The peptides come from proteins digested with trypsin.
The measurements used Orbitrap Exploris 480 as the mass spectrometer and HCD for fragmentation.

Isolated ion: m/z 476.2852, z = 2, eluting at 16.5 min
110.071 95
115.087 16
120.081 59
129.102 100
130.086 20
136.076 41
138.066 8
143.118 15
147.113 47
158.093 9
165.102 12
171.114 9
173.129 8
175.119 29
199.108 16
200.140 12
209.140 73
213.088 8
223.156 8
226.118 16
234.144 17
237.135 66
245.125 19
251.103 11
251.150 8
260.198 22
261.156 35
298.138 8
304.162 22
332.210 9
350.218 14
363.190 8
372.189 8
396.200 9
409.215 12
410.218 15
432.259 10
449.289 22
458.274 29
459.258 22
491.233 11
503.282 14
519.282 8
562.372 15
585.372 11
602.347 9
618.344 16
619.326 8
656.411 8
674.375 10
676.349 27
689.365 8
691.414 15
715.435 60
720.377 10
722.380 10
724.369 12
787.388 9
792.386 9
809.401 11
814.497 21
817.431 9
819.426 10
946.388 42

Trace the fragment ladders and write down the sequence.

The precursor sits at m/z 476.2852 with charge 2+, so the neutral mass is 950.556 Da.

y ladder, starting at 19.018 for water plus a proton, read from the C-terminus:
y1 147.113: +128.095 = K
y2 261.156: +114.043 = N
y4 503.282: +242.126 = possibly E + L/I, or K + N
y5 602.347: +99.065 = V
y6 715.435: +113.088 = L/I
y7 814.497: +99.062 = V
Remainder from the last y ion to MH+: 137.07 = H

b ions read from the N-terminal end; the starting point is a proton (1.007):
b2 237.135: +236.128 = possibly H + V
b3 350.218: +113.083 = L/I
b4 449.289: +99.071 = V
b5 562.372: +113.083 = L/I
b6 691.414: +129.042 = E
From the last b ion to the whole peptide (MH+ - H2O): 242.14 = possibly E + L/I, or K + N

The spectrum matches HVLVIENK, whose calculated mass is 950.555 Da. These steps cannot tell L from I.

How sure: 99%
Identified fragments: 110.071 = Imm-H | 129.102 = y1-18 | 130.086 = y1-17 | 147.113 = y1 | 209.140 = a2 | 237.135 = b2 | 261.156 = y2 | 332.210 = b3-18 | 350.218 = b3 | 372.189 = y3-18 | 449.289 = b4 | 503.282 = y4 | 562.372 = b5 | 602.347 = y5 | 691.414 = b6 | 715.435 = y6 | 814.497 = y7